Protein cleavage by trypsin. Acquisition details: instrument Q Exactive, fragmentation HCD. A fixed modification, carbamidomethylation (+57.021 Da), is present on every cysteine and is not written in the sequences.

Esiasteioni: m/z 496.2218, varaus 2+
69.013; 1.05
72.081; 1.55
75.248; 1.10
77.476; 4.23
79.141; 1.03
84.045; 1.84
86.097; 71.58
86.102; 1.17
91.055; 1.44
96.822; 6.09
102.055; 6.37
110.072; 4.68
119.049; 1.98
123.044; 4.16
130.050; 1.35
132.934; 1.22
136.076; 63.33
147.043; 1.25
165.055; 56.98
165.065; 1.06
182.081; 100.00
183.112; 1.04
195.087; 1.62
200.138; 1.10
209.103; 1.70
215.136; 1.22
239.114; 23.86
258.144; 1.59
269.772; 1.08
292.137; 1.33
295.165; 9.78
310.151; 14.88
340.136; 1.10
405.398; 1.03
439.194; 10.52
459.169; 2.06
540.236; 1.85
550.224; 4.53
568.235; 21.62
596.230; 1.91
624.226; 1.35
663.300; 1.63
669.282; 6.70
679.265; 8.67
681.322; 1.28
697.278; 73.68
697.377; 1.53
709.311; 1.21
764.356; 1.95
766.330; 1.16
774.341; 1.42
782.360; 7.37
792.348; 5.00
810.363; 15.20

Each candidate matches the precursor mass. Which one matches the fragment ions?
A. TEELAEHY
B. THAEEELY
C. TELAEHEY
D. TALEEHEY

B
Per candidate, the matched b and y ions number 2 for A, 8 for B, 3 for C and 3 for D.

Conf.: 99%
Assigned peaks:
m/z 84.045: E-18 immonium
m/z 86.097: L/I immonium
m/z 102.055: E immonium
m/z 110.072: H immonium
m/z 136.076: Y immonium
m/z 182.081: y1
m/z 209.103: HA internal
m/z 239.114: b2
m/z 292.137: b3-18
m/z 295.165: y2
m/z 310.151: b3
m/z 340.136: b6-18^2
m/z 439.194: b4
m/z 459.169: AEEE internal
m/z 550.224: b5-18
m/z 568.235: b5
m/z 669.282: a6
m/z 679.265: b6-18
m/z 697.278: b6
m/z 792.348: b7-18
m/z 810.363: b7